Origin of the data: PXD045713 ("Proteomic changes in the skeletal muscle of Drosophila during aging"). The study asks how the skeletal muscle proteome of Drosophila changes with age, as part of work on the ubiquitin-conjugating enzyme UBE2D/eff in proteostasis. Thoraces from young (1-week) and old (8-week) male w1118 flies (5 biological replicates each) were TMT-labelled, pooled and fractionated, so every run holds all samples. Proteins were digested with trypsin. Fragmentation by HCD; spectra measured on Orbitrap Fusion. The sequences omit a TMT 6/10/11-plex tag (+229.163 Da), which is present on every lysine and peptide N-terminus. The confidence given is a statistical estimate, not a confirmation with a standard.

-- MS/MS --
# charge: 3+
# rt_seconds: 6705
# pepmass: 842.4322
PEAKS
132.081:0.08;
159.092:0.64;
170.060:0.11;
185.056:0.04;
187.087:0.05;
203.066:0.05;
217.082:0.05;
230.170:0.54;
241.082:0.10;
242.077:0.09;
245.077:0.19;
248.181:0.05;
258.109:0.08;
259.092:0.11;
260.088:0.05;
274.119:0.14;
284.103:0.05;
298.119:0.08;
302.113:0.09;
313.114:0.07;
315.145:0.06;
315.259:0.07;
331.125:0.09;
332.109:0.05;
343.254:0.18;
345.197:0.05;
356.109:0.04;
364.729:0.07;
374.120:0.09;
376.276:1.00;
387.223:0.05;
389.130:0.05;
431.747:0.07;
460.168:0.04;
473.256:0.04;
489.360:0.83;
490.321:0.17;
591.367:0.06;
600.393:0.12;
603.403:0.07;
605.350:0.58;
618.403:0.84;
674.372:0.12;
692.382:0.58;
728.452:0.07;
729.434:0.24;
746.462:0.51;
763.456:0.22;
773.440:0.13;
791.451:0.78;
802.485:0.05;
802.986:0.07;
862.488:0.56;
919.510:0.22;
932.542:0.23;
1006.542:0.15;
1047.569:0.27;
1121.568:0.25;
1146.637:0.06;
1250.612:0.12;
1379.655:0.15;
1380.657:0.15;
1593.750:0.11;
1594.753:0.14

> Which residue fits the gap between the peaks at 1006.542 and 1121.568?
The gap is 115.026, which matches aspartate (D), residue mass 115.027.

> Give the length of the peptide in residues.
The peptide has 18 residues.

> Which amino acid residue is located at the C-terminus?
Lysine (K).

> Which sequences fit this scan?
{"LFDSVAGSDEEVDWQELK": "very high"}

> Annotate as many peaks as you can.
376.28 (y1+) | 618.40 (y3+) | 489.36 (y2+) | 791.45 (b5+) | 159.09 (W immonium) | 692.38 (b4+) | 605.35 (b3+) | 862.49 (b6+) | 230.17 (whole tag) | 746.46 (y4+) | 1047.57 (y6+) | 1121.57 (b9+) | 729.43 (y4-NH3+) | 932.54 (y5+) | 763.46 (a5+) | 919.51 (b7+) | 245.08 (int. DE) | 343.25 (b1+) | 490.32 (b2+) | 1380.66 (b11+ M+1) | 1379.66 (b11+) | 1006.54 (b8+) | 274.12 (int. DW-CO) | 1594.75 (b13+ M+1) | 773.44 (b5-H2O+) | 600.39 (y3-H2O+) | 1250.61 (b10+) | 674.37 (b4-H2O+) | 1593.75 (b13+) | 259.09 (int. EE) | 241.08 (int. EE-H2O) | 331.13 (int. AGSD) | 302.11 (int. DW) | 242.08 (int. GSD-H2O) | 374.12 (int. DEE) | 258.11 (int. QE) | 364.73 (y4-H2O++) | 315.26 (a1+) | 728.45 (y4-H2O+) | 1146.64 (y7+) | 315.15 (int. WQ) | 389.13 (int. GSDE) | 332.11 (int. SDE) | 203.07 (int. DS) | 217.08 (int. DE-CO) | 260.09 (int. GSD) | 356.11 (int. DEE-H2O) | 185.06 (int. DS-H2O)

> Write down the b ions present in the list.
b1, b2, b3, b4, b5, b6, b7, b8, b9, b10, b11 and b13.

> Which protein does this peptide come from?
Calpain-B (CalpB, Q9VT65), residues 762 to 779.

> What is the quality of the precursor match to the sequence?
m/z (calc) = 842.4319; error = +0.3 ppm.

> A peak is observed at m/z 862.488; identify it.
For m/z 862.488, the assignment is b6+: the first 6 residues (LFDSVA), charge 1+.